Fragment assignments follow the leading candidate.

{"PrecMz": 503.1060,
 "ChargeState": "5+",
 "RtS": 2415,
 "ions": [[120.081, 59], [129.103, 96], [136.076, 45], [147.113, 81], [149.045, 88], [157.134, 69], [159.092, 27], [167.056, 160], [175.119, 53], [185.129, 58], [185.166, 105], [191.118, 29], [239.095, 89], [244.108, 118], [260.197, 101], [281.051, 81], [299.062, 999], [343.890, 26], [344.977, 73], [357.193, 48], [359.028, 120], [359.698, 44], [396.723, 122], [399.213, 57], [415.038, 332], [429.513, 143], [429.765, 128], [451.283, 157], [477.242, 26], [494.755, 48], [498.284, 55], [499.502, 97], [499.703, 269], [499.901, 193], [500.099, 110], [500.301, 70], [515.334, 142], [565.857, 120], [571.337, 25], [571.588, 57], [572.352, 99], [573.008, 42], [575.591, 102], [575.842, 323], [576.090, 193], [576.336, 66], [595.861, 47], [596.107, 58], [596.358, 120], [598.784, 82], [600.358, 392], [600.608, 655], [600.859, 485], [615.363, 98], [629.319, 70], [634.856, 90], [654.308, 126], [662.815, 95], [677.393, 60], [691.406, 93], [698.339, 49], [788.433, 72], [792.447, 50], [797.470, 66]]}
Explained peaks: 159.092 imm W | 175.119 y1 | 185.166 a2 | 343.890 y8(3+) | 451.283 y7(2+) | 499.502 precursor-18(5+) | 499.703 precursor-17(5+) | 499.901 precursor-17(5+) isotope | 500.099 precursor-17(5+) 2nd isotope | 500.301 precursor-17(5+) 3rd isotope | 515.334 y8(2+) | 565.857 y9(2+) | 572.352 y14(3+) | 615.363 y15(3+) | 634.856 b10(2+) | 677.393 y16(3+) | 691.406 b11(2+) | 797.470 b6
Suggested sequence: LVRIWEERVSLTKLREKVTR, strong
Calculated monoisotopic mass: 2510.4809 Da | Precursor error: +5.1 ppm | From protein: Leucine-rich repeat-containing protein 39 (LRRC39, Q96DD0) | Residues: 39-58 | Organism: Homo sapiens | Residues the ladder does not order: L1-I4, E7-S10, L14-T19

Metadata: The sample derives from Homo sapiens. Proteolysis: trypsin. Fragment ions were generated by HCD.